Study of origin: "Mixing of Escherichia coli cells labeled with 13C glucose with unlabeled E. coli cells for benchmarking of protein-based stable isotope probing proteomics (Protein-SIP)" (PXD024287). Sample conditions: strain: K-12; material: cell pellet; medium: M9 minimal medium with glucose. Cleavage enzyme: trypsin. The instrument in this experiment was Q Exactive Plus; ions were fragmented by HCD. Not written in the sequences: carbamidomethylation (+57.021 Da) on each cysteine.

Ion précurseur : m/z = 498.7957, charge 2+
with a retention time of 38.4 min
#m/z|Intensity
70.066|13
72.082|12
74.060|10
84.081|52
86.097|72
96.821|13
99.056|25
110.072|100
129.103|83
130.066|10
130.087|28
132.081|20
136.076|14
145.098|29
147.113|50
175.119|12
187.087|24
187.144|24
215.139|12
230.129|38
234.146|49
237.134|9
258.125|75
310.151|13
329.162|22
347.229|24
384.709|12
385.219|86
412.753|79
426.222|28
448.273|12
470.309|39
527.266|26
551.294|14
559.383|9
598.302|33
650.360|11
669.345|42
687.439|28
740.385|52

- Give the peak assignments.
  147.113: y1 +K, 234.146: y2 +S, 347.229: y3 +L, 559.383: y5 +LV, 687.439: y6 +Q, 412.753: y7++ +H, 448.273: y8++ +A, 310.151: b3 +TAH, 551.294: b5 +QL, 650.360: b6 +V, 129.103: y1-H2O, 130.087: y1-NH3, 215.139: y4-NH3++, 74.060: a1, 145.098: a2, 72.082: imm. V, 84.081: imm. K-NH3, 86.097: imm. L/I, 110.072: imm. H

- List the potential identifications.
  TAHQLVLSK - very strong, 99%
Probably co-isolated: AWAAATGGHR (2+, m/z 499.25): 175.119: y1, 258.125: b2, 329.162: b3, 426.222: y4, 527.266: y5, 598.302: y6, 669.345: y7, 740.385: y8